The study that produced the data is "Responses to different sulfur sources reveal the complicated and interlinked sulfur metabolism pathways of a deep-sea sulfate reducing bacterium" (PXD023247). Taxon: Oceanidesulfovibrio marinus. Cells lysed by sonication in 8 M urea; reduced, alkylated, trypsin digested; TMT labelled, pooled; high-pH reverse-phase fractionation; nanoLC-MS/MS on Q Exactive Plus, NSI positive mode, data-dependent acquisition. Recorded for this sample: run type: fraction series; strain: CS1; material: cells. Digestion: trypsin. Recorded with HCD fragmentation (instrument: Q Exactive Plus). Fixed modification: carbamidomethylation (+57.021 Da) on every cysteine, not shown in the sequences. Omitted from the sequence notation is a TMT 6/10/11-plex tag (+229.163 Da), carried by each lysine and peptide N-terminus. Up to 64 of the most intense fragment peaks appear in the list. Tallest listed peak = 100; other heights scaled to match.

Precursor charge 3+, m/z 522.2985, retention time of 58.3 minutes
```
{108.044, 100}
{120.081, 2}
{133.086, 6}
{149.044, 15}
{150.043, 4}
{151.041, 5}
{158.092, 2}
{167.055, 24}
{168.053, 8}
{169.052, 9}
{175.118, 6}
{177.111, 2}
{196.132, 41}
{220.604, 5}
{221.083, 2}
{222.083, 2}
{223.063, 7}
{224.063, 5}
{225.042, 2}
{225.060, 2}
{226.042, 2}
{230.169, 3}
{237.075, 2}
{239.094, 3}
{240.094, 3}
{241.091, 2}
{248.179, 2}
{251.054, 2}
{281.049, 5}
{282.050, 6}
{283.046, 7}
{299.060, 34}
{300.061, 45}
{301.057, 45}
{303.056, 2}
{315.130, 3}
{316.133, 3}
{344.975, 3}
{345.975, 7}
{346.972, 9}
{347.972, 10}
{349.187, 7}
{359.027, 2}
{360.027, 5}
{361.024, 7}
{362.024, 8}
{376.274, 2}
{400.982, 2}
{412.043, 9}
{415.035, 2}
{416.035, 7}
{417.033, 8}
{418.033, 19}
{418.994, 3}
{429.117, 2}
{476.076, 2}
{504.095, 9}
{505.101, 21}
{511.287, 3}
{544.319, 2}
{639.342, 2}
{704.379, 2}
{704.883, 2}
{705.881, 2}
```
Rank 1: LYRPFDNAALR (confidence 55%) / M(+15.99)TSERSRLALR (confidence 5%)
More than one sequence is compatible with the scan.
Ions assigned (first sequence):
F immonium 120.081
y1-NH3+ 158.092
y1+ 175.118
intact tag 230.169
b6++ 511.287
y5+ 544.319
b9++ 639.342